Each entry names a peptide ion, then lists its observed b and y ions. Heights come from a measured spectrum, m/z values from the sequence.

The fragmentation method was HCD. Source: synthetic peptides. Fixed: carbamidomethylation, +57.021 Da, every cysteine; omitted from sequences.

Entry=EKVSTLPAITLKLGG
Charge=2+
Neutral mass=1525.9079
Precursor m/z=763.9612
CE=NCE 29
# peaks
869.545, 100 "y9" / 357.213, 59 "b3" / 658.377, 36 "b6" / 374.240, 31 "y4" / 1170.709, 31 "y12" / 258.145, 25 "b2" / 588.372, 25 "y6" / 697.935, 23 "b13^2" / 1269.778, 21 "y13" / 982.630, 13 "y10" /
1153.683, 13 "b11" / 487.324, 12 "y5" / 444.245, 11 "b4" / 939.551, 10 "b9" / 246.145, 9 "y3" / 1083.677, 9 "y11" / 545.293, 7 "b5" / 699.440, 7 "y14^2" / 1040.599, 7 "b10" / 701.456, 6 "y7" /
726.445, 6 "b14^2" / 826.467, 5 "b8" / 1281.778, 4 "b12" / 520.803, 3 "b10^2" / 772.493, 3 "y8" / 435.276, 2 "y9^2" / 577.345, 2 "b11^2"
$$$$

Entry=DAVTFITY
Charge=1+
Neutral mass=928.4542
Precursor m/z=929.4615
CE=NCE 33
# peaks
387.187, 100 "b4" / 286.140, 79 "b3" / 283.129, 55 "y2" / 187.071, 50 "b2" / 534.256, 47 "b5" / 647.340, 13 "b6" / 748.388, 8 "b7" / 182.081, 5 "y1" / 396.213, 5 "y3"
$$$$

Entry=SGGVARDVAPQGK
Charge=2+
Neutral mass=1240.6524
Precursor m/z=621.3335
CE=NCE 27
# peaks
813.421, 100 "b9" / 429.246, 82 "y4" / 204.134, 40 "y2" / 1038.533, 34 "b11" / 742.384, 18 "b8" / 643.316, 16 "b7" / 500.283, 15 "y5" / 599.351, 14 "y6" / 1095.554, 12 "b12" / 147.113, 9 "y1" /
714.378, 6 "y7" / 301.151, 5 "b4" / 332.193, 5 "y3" / 548.281, 5 "b12^2" / 455.741, 4 "b10^2" / 519.770, 4 "b11^2" / 549.307, 4 "y11^2" / 910.474, 4 "b10" / 941.516, 4 "y9" / 471.262, 3 "y9^2" /
528.289, 3 "b6" / 577.817, 3 "y12^2" / 202.082, 2 "b3" / 870.479, 2 "y8" / 357.693, 1 "y7^2" / 372.188, 1 "b5" / 407.214, 1 "b9^2" / 520.796, 1 "y10^2"
$$$$

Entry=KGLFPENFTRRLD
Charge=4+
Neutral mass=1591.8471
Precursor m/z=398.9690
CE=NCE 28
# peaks
574.296, 100 "y9^2" / 461.249, 49 "y7^2" / 525.770, 48 "y8^2" / 383.200, 44 "y9^3" / 299.208, 40 "b3" / 446.276, 38 "b4" / 404.227, 5 "y6^2" / 517.769, 3 "b9^2" / 543.329, 3 "b5" / 134.045, 2 "y1" /
186.124, 2 "b2" / 330.693, 1 "y5^2" / 403.230, 1 "y3"
$$$$

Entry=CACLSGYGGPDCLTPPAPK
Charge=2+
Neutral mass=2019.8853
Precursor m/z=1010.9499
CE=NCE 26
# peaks
509.308, 100 "y5" / 1209.593, 56 "y12" / 392.106, 31 "b3" / 1429.678, 23 "y14" / 1152.572, 21 "y11" / 244.166, 20 "y2" / 1516.710, 20 "y15" / 812.307, 18 "b7" / 1095.550, 18 "y10" / 1512.592, 17 "b14" /
505.190, 14 "b4" / 1372.657, 11 "y13" / 592.222, 10 "b5" / 610.356, 10 "y6" / 895.416, 9 "y17^2" / 869.328, 7 "b8" / 649.243, 6 "b6" / 232.075, 5 "b2" / 926.349, 5 "b9" / 412.255, 4 "y4" /
883.471, 4 "y8" / 1629.794, 4 "y16" / 1138.429, 2 "b11" / 315.203, 1 "y3" / 723.440, 1 "y7" / 1298.460, 1 "b12" / 1777.734, 1 "b17"
$$$$

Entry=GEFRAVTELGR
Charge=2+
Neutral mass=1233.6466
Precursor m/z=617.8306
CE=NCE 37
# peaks
524.799, 100 "y9^2" / 745.420, 44 "y7" / 890.437, 37 "b8" / 345.224, 29 "y3" / 575.315, 26 "y5" / 175.119, 25 "y1" / 674.383, 19 "y6" / 187.071, 10 "b2" / 490.241, 10 "b4" / 1060.542, 10 "b10" /
474.267, 7 "y4" / 232.140, 6 "y2" / 660.346, 6 "b6" / 1003.521, 6 "b9" / 451.264, 4 "y8^2" / 761.394, 4 "b7" / 334.140, 3 "b3"
$$$$

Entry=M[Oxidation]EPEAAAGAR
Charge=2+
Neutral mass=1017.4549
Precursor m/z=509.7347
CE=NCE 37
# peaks
742.384, 100 "y8" / 516.289, 40 "y6" / 645.331, 22 "y7" / 371.696, 18 "y8^2" / 445.252, 14 "y5" / 277.085, 10 "b2" / 374.215, 10 "y4" / 175.119, 8 "y1" / 303.178, 5 "y3" / 871.427, 4 "y9" /
374.138, 1 "b3"
$$$$

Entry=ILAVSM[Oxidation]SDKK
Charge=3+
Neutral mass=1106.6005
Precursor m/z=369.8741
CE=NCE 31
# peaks
711.334, 100 "y6" / 275.208, 54 "y2" / 356.171, 26 "y6^2" / 147.113, 24 "y1" / 810.403, 24 "y7" / 441.223, 22 "y8^2" / 227.175, 21 "b2" / 405.705, 21 "y7^2" / 477.267, 20 "y4" / 624.302, 12 "y5" /
881.440, 12 "y8" / 497.766, 8 "y9^2" / 390.235, 6 "y3" / 298.213, 4 "b3" / 312.655, 2 "y5^2"
$$$$

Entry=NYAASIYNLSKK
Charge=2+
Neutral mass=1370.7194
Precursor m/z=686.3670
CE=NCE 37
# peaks
278.114, 100 "b2" / 349.151, 65 "b3" / 1023.583, 42 "y9" / 1094.620, 42 "y10" / 952.546, 36 "y8" / 752.430, 35 "y6" / 362.240, 23 "y3" / 589.367, 19 "y5" / 475.324, 15 "y4" / 865.514, 14 "y7" /
275.208, 11 "y2" / 147.113, 7 "y1" / 420.188, 4 "b4" / 476.777, 3 "y8^2" / 512.295, 3 "y9^2" / 547.814, 3 "y10^2" / 507.220, 2 "b5" / 620.304, 2 "b6" / 433.261, 1 "y7^2"
$$$$

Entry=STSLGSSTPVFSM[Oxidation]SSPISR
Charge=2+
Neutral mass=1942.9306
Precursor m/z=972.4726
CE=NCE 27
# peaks
1223.609, 100 "y11" / 1027.488, 26 "y9" / 880.419, 21 "y8" / 472.288, 19 "y4" / 1324.657, 19 "y12" / 1555.742, 18 "y15" / 1411.689, 15 "y13" / 612.308, 12 "y11^2" / 262.151, 9 "y2" / 276.119, 9 "b3" /
1498.721, 9 "y14" / 646.352, 8 "y6" / 793.387, 7 "y7" / 533.257, 6 "b6" / 834.917, 6 "y16^2" / 446.225, 5 "b5" / 175.119, 4 "y1" / 662.832, 4 "y12^2" / 721.336, 4 "b8" / 878.433, 4 "y17^2" /
189.087, 3 "b2" / 620.289, 3 "b7" / 778.375, 3 "y15^2" / 917.457, 3 "b10" / 1126.556, 3 "y10" / 389.203, 2 "b4" / 1064.526, 2 "b11" / 1682.794, 2 "b17" / 749.864, 1 "y14^2" / 1472.657, 1 "b15"
$$$$

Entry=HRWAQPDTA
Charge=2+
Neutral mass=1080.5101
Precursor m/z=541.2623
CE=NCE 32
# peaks
679.342, 100 "b5" / 446.215, 46 "b7^2" / 340.175, 39 "b5^2" / 403.182, 29 "y4" / 891.422, 22 "b7" / 191.103, 19 "y2" / 551.284, 15 "b4" / 294.167, 13 "b2" / 496.738, 13 "b8^2" / 388.701, 5 "b6^2" /
944.458, 5 "y8" / 306.130, 3 "y3"
$$$$

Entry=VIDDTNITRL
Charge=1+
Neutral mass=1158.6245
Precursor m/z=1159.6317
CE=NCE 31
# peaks
717.425, 100 "y6" / 832.452, 79 "y7" / 658.304, 14 "b6" / 1028.537, 12 "b9" / 771.388, 9 "b7" / 544.261, 5 "b5" / 947.479, 4 "y8" / 288.203, 3 "y2" / 389.251, 3 "y3" / 616.378, 3 "y5" /
872.436, 3 "b8" / 328.187, 2 "b3" / 502.335, 2 "y4"
$$$$

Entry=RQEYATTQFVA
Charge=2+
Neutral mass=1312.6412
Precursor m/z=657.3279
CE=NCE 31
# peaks
978.464, 100 "b8" / 1125.532, 60 "b9" / 749.358, 30 "b6" / 189.123, 25 "y2" / 563.270, 25 "b9^2" / 648.310, 21 "b5" / 850.405, 15 "b7" / 375.182, 8 "b6^2" / 489.736, 8 "b8^2" / 577.273, 7 "b4" /
425.706, 6 "b7^2" / 336.192, 5 "y3" / 324.659, 3 "b5^2"
$$$$

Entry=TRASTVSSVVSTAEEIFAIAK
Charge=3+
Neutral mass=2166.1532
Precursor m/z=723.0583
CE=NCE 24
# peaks
889.474, 100 "b9" / 920.509, 96 "y8" / 1179.626, 89 "y11" / 991.546, 64 "y9" / 218.150, 47 "y2" / 494.775, 46 "b10^2" / 445.241, 41 "b9^2" / 1092.594, 40 "y10" / 790.405, 39 "b8" / 988.542, 38 "b10" /
1278.694, 34 "y12" / 549.340, 29 "y5" / 791.466, 29 "y7" / 402.271, 26 "y4" / 538.291, 22 "b11^2" / 662.424, 22 "y6" / 331.234, 17 "y3" / 616.341, 14 "b6" / 753.376, 14 "b15^2" / 1075.574, 12 "b11" /
147.113, 10 "y1" / 703.373, 10 "b7" / 395.706, 9 "b8^2" / 918.971, 9 "b18^2" / 809.918, 8 "b16^2" / 546.800, 7 "y10^2" / 688.854, 7 "b14^2" / 590.316, 6 "y11^2" / 639.851, 6 "y12^2" / 308.674, 4 "b6^2" /
919.991, 4 "y18^2" / 496.277, 3 "y9^2" / 517.273, 3 "b5" / 588.815, 3 "b12^2" / 624.333, 3 "b13^2" / 883.452, 3 "b17^2" / 1176.622, 3 "b12" / 1247.659, 3 "b13" / 352.190, 2 "b7^2" / 1011.031, 2 "b20^2" /
460.758, 1 "y8^2" / 876.475, 1 "y17^2" / 1505.744, 1 "b15"
$$$$